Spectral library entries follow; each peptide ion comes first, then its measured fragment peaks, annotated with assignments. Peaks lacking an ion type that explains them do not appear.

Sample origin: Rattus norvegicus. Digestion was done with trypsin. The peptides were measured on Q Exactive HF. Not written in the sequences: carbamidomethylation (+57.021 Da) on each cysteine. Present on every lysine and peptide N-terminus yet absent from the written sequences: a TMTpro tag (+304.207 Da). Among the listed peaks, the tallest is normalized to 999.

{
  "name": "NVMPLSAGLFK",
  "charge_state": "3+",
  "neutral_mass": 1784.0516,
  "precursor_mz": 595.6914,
  "ms2": [[120.0807,626,"F immonium"],[216.0977,50,"internal-SAG"],[280.1655,184,"internal-PLS-18"],[298.1762,74,"internal-PLS"],[305.2143,151,"cleaved tag"],[419.2571,106,"b1"],[451.3197,576,"y1"],[490.3307,57,"a2"],[518.3256,446,"b2"],[598.3882,487,"y2"],[621.3712,58,"a3"],[649.3660,999,"b3"],[711.4722,63,"y3"],[746.4193,84,"b4"],[768.4948,149,"y4"],[859.5021,124,"b5"],[926.5643,58,"y6"],[928.5239,76,"b6-18"],[1074.5931,115,"b8"]]
}
Conf.: confident

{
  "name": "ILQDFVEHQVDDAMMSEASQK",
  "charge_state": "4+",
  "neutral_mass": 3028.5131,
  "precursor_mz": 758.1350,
  "ms2": [[110.0712,32,"H immonium"],[120.0807,62,"F immonium"],[159.0763,14,"internal-AS"],[189.0869,15,"internal-SE-28"],[199.0712,16,"internal-SE-18"],[201.0691,22,"internal-MS-18"],[216.0978,15,"internal-SQ"],[217.0818,46,"internal-SE"],[219.0796,13,"internal-MS"],[288.1190,17,"internal-SEA"],[305.2143,23,"cleaved tag"],[418.2984,35,"b1"],[451.3198,256,"y1"],[531.3826,21,"b2"],[562.3514,85,"y2-17"],[579.3785,115,"y2"],[649.3832,32,"y3-17"],[666.4106,217,"y3"],[719.4372,20,"y4-18"],[737.4476,92,"y4"],[774.4680,75,"b4"],[866.4905,22,"y5"],[921.5363,46,"b5"],[935.5089,12,"y6-18"],[953.5223,26,"y6"],[1020.6048,60,"b6"],[1149.6476,110,"b7"],[1286.7068,100,"b8"],[1386.7701,29,"a9"],[1414.7649,237,"b9"],[1485.8376,15,"a10"],[1513.8333,155,"b10"],[1628.8599,109,"b11"],[1725.8671,37,"b12-18"],[1743.8864,596,"b12"],[1786.9283,74,"a13"],[1796.9061,55,"b13-18"],[1814.9232,999,"b13"],[1917.9697,69,"a14"],[1927.9475,29,"b14-18"],[1945.9640,375,"b14"],[2077.0039,43,"b15"],[2146.0269,90,"b16-18"],[2164.0381,22,"b16"],[2275.0710,20,"b17-18"]]
}
Conf.: confident

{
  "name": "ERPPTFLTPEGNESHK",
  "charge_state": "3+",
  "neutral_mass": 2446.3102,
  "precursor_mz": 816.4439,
  "ms2": [[110.0712,69,"H immonium"],[305.2143,49,"cleaved tag"],[451.3199,154,"y1"],[588.3790,114,"y2"],[590.3576,42,"b2"],[675.4109,111,"y3"],[804.4532,34,"y4"],[918.4957,25,"y5"],[975.5165,95,"y6"],[1004.5840,24,"a6"],[1032.5842,15,"b6"],[1104.5619,20,"y7"],[1117.6688,60,"a7"],[1145.6613,61,"b7"],[1183.5977,22,"y8-18"],[1201.6125,98,"y8"],[1218.7167,124,"a8"],[1228.6990,26,"b8-18"],[1246.7122,224,"b8"],[1302.6619,37,"y9"],[1444.8121,41,"a10"],[1472.8090,89,"b10"],[1529.8285,36,"b11"],[1643.8698,84,"b12"],[1744.9175,62,"a13"],[1772.9128,118,"b13"],[1831.9495,36,"a14"],[1841.9316,27,"b14-18"],[1857.9657,22,"y14"],[1859.9460,110,"b14"],[1969.0093,44,"a15"],[1978.9838,21,"b15-18"],[1997.0032,70,"b15"],[2447.3157,999,"p"]]
}
Conf.: confident

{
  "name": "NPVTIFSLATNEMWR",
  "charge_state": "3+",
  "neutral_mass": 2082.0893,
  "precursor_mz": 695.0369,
  "ms2": [[120.0807,657,"F immonium"],[159.0916,109,"W immonium"],[175.1189,196,"y1"],[305.2146,128,"cleaved tag"],[344.1716,65,"y2-17"],[361.1989,72,"y2"],[419.2575,960,"b1"],[516.3104,165,"b2"],[587.3836,233,"a3"],[615.3790,447,"b3"],[698.4162,999,"b4-18"],[716.4266,253,"b4"],[829.5107,91,"b5"],[836.3651,64,"y6"],[907.4090,84,"y7"]]
}
Conf.: confident

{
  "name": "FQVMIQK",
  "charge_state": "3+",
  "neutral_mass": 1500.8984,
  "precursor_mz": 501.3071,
  "ms2": [[120.0807,272,"F immonium"],[226.1634,24,"y1^2+"],[242.1499,33,"internal-IQ"],[305.2144,222,"cleaved tag"],[451.3199,583,"y1"],[452.2828,283,"b1"],[552.3465,66,"a2"],[561.3698,51,"y2-18"],[562.3518,273,"y2-17"],[579.3781,373,"y2"],[580.3414,999,"b2"],[651.4153,169,"a3"],[679.4100,887,"b3"],[692.4623,226,"y3"],[782.4537,40,"a4"],[810.4502,337,"b4"],[823.5047,39,"y4"]]
}
Conf.: confident